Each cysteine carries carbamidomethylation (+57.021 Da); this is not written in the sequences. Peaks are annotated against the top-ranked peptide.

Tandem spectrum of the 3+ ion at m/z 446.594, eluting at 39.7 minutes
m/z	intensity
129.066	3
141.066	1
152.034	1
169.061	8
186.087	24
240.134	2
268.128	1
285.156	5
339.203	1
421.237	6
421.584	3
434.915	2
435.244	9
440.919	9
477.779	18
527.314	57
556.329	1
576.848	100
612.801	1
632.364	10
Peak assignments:
ion	m/z
b2-NH3	169.06
b2	186.09
b3-NH3	268.13
b3	285.16
y6²⁺	421.24
precursor-NH3³⁺	440.92
y7²⁺	477.78
y8²⁺	527.31
y9²⁺	576.85
y10-NH3²⁺	632.36
Matches:
#1 GQVVLYRLSFR - high
PTMs: none; Bond coverage: 4 of 10; Precursor neutral mass: 1336.760 Da

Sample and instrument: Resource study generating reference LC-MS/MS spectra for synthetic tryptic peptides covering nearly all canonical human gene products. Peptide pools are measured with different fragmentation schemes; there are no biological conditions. Sample conditions: run type: standard. These are HCD spectra. No biological sample was used; the peptides were synthesised.